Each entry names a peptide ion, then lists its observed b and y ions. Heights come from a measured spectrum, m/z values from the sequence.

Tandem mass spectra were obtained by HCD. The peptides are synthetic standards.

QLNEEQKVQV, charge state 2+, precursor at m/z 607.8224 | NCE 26
118.0863 132 y1
242.1499 490 b2
246.1448 659 y2
345.2133 113 y3
356.1928 94 b3
435.7194 38 b7++
473.3082 339 y4
485.2536 189 b8++
487.2511 57 y8++
543.7931 38 y9++
549.2829 434 b9++
601.3668 339 y5
614.2780 132 b5
730.4094 396 y6
742.3366 189 b6
859.4520 283 y7
870.4316 132 b7
969.5000 509 b8
973.4949 999 y8
1086.5790 75 y9
1097.5586 75 b9

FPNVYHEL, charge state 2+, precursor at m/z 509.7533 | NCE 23
132.1019 40 y1
245.1284 130 b2
261.1445 30 y2
359.1714 30 b3
379.6847 60 b6++
387.6927 30 y6++
398.2034 60 y3
436.2191 999 y7++
444.2060 240 b7++
458.2398 50 b4
561.2667 120 y4
621.3031 20 b5
660.3351 70 y5
758.3621 110 b6
774.3781 320 y6
871.4308 190 y7
887.4046 20 b7

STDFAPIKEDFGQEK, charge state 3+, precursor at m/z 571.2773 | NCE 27
147.1128 40 y1
189.0870 260 b2
276.1554 30 y2
304.1139 110 b3
451.1823 30 b4
461.2354 40 y4
490.7378 50 y8++
522.2195 40 b5
547.2798 20 y9++
595.8062 629 y10++
608.3038 90 y5
631.3248 390 y11++
704.8590 290 y12++
723.3308 40 y6
762.3724 999 y13++
812.8963 80 y14++
852.3734 70 y7
980.4683 60 y8
1093.5524 10 y9
1190.6052 60 y10

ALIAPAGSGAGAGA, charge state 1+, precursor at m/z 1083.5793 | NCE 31
185.1284 80 b2
275.1350 30 y4
298.2125 210 b3
369.2496 100 b4
403.1936 40 y6
466.3024 40 b5
490.2256 50 y7
537.3395 30 b6
547.2471 90 y8
618.2842 30 y9
681.3930 50 b8
715.3369 999 y10
738.4145 60 b9
786.3741 230 y11
809.4516 50 b10
866.4730 30 b11

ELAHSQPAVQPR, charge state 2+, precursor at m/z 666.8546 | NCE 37
175.1190 50 y1
243.1339 90 b2
272.1717 130 y2
400.2303 70 y3
451.2299 100 b4
499.2987 40 y4
510.2727 170 y9++
538.2620 70 b5
545.7913 30 y10++
570.3358 50 y5
666.3206 50 b6
667.3886 999 y6
795.4471 260 y7
882.4792 769 y8
1019.5381 120 y9
1090.5752 70 y10

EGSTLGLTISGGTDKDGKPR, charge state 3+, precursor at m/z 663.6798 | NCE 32
175.1190 20 y1
187.0713 40 b2
274.1034 20 b3
375.1510 10 b4
457.2881 120 y4
515.7675 60 y10++
559.2834 240 y11++
572.3151 40 y5
615.8255 160 y12++
658.3406 10 b7
666.3493 410 y13++
700.4100 50 y6
722.8914 140 y14++
751.4021 999 y15++
807.9441 210 y16++
815.4370 20 y7
858.4680 70 y17++
901.9839 40 y18++
916.4847 20 y8
930.4947 30 y19++
973.5061 30 y9
1030.5276 90 y10
1117.5596 190 y11
1230.6437 50 y12
1331.6914 20 y13

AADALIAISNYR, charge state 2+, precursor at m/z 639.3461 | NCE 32
143.0815 110 b2
175.1190 110 y1
258.1085 460 b3
329.1456 350 b4
338.1823 70 y2
442.2296 340 b5
452.2252 140 y3
539.2573 290 y4
555.3137 80 b6
626.3508 50 b7
652.3413 370 y5
723.3784 979 y6
836.4625 999 y7
949.5466 290 y8
1020.5837 90 y9
1135.6106 100 y10